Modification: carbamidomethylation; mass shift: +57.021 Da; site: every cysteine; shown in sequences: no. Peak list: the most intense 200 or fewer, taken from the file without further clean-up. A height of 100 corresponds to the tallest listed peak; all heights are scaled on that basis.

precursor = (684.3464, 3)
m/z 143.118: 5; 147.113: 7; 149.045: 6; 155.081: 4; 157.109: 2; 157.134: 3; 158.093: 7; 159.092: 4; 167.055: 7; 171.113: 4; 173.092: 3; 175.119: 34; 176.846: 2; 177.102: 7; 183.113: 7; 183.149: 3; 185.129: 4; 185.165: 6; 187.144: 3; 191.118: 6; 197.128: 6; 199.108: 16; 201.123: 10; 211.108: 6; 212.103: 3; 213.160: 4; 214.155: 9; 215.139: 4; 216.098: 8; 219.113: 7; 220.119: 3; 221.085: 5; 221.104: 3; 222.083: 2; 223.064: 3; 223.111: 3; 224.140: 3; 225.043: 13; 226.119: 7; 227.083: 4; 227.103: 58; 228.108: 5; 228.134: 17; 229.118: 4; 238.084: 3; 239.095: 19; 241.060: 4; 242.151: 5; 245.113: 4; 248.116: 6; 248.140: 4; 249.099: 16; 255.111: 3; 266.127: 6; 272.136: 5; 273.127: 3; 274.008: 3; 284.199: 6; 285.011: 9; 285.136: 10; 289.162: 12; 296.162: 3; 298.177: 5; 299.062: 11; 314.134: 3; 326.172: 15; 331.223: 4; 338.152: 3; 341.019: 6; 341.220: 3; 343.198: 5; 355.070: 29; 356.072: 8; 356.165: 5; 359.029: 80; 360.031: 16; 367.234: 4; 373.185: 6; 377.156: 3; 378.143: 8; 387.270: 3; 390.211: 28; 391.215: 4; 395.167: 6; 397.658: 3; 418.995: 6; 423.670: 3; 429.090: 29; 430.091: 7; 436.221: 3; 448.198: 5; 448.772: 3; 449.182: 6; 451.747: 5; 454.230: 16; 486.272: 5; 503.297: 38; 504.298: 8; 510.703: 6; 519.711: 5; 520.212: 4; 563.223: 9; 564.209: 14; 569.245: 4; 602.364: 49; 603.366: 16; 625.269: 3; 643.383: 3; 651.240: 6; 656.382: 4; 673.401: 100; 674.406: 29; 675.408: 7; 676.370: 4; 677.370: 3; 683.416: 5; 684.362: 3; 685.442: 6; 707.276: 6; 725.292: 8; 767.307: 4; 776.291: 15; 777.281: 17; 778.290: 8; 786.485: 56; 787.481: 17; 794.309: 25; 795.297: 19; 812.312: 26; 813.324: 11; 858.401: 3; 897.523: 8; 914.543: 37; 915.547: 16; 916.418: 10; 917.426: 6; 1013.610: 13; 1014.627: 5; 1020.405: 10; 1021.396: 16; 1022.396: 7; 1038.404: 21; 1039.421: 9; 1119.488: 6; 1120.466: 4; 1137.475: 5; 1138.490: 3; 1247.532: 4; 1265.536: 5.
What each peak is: y1 +R = 175.119, y2 +N = 289.162, y3 +T = 390.211, y4 +L = 503.297, y5 +V = 602.364, y6 +A = 673.401, y7 +I = 786.485, y8 +Q = 914.543, y9 +V = 1013.610, b2 +QH = 266.127, b3 +E = 395.167, b7 = 725.292, b8 +S = 812.312, b10^2 +PE = 519.711, b11 +V = 1137.475, b11^2 = 569.245, b12 +Q = 1265.536, y1-H2O = 157.109, y1-NH3 = 158.093, y2-NH3 = 272.136, y3-NH3 = 373.185, y4-NH3 = 486.272, y8-NH3 = 897.523, y8-H2O^2 = 448.772, b2-H2O = 248.116, b2-NH3 = 249.099, b3-H2O = 377.156, b3-NH3 = 378.143, b4-H2O = 448.198, b4-NH3 = 449.182, b5-H2O = 563.223, b5-NH3 = 564.209, b6-NH3 = 651.240, b7-H2O = 707.276, b8-H2O = 794.309, b8-NH3 = 795.297, b8-H2O^2 = 397.658, b10-H2O = 1020.405, b10-NH3 = 1021.396, b10-H2O^2 = 510.703, b11-NH3 = 1120.466, b12-H2O = 1247.532, internal AV-CO = 143.118, internal IA-CO = 157.134, internal AV = 171.113, internal IA = 185.129, internal VL-CO = 185.165, internal LT-CO = 187.144, internal LT-H2O = 197.128, internal PE-CO = 199.108, internal EV-CO = 201.123, internal EV-H2O = 211.108, internal VL = 213.160, internal QI-CO = 214.155, internal LT = 215.139, internal TN = 216.098, internal PE = 227.103, internal VQ = 228.134, internal EV = 229.118, internal QI = 242.151, internal IAV = 284.199, internal SPE = 314.134, internal PEV = 326.172, internal VQI = 341.220, internal PEVQ = 454.230, internal PE isotope = 228.108, y3 isotope = 391.215, y4 isotope = 504.298, b10^2 isotope = 520.212, y5 isotope = 603.366, y6 isotope = 674.406, y6 2nd isotope = 675.408, y7 isotope = 787.481, y8 isotope = 915.547, b10-NH3 isotope = 1022.396
Ranked matches:
1) QHEADSGSPEVQIAVLTNR, near certain
PTMs: none | Elemental formula: C85H139N27O32 | Error: +4.6 ppm | Cleavages seen: 13 of 18 | Protein match: Small ribosomal subunit protein uS15 (rpsO, A0A0K2GIR7) | Protein positions: 17-35

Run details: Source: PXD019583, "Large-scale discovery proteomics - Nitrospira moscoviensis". In terms of species, the sample is from Nitrospira moscoviensis. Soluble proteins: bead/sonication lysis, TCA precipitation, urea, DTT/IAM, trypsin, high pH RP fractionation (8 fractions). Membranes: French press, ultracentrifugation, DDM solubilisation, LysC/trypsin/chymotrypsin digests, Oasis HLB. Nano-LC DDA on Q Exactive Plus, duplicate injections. The enzyme used for digestion was trypsin.